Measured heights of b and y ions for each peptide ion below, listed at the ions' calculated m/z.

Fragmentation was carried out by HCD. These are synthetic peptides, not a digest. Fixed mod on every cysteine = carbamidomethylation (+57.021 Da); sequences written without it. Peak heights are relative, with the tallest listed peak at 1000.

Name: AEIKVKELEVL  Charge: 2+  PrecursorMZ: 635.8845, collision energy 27
570.337,1000 b10++
201.087,520 b2
520.803,400 b9++
535.845,380 y9++
1040.599,370 b9
231.170,350 y2
829.503,210 y7
957.598,200 y8
541.334,180 b5
911.556,160 b8
314.171,120 b3
730.435,120 y6
132.102,110 y1
798.472,90 b7
1070.682,90 y9
442.266,70 b4
479.303,70 y8++
1139.667,70 b10
669.429,50 b6
600.366,40 y10++
360.213,30 y3
602.340,20 y5
473.297,10 y4

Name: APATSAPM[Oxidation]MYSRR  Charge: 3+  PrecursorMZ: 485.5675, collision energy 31
643.803,1000 y11++
608.284,710 y10++
169.097,360 b2
557.760,250 y9++
692.329,130 y12++
175.119,120 y1
478.726,100 y7++
514.244,80 y8++
240.134,60 b3
341.182,20 b4
428.214,20 b5
956.444,10 y7

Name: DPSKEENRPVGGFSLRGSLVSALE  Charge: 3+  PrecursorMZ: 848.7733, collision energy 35
261.145,1000 y2
148.060,980 y1
1142.588,480 b22++
1059.053,420 y20++
213.087,360 b2
1166.616,300 y22++
930.010,210 y18++
1123.100,180 y21++
300.119,160 b3
718.398,140 y7
994.532,140 y19++
1107.069,140 b21++
1063.553,120 b20++
885.450,100 b16++
1199.130,70 b23++
428.214,60 b4
686.299,50 b6
478.725,40 b8++
557.257,40 b5
332.182,30 y3
419.214,30 y4

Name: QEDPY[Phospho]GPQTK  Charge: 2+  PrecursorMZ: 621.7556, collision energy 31
435.691,1000 y7++
870.376,550 y7
530.293,180 y5
985.403,160 y8
493.205,120 y8++
248.160,90 y2
773.323,90 y6
258.108,70 b2
473.272,60 y4
147.113,50 y1
373.135,40 b3
376.219,10 y3
1114.445,10 y9

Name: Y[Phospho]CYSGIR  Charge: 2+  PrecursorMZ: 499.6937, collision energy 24
595.320,1000 y5
432.257,540 y4
404.068,350 b2
345.224,190 y3
378.179,150 y6++
175.119,120 y1
755.350,120 y6
567.131,60 b3
288.203,30 y2
654.163,20 b4
824.268,20 b6

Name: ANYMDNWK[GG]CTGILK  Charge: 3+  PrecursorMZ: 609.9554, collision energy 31
691.381,1000 y6
186.087,700 b2
821.889,470 y12++
933.519,460 y7
740.358,430 y11++
260.197,380 y2
674.838,330 y10++
560.303,310 y8++
147.113,300 y1
531.350,240 y5
430.302,210 y4
617.324,170 y9++
349.151,160 b3
467.263,160 y7++
1119.598,150 y8
878.911,90 y13++
1348.668,90 y10
1233.641,70 y9
373.281,50 y3
895.340,30 b7
346.194,20 y6++
569.243,20 b8++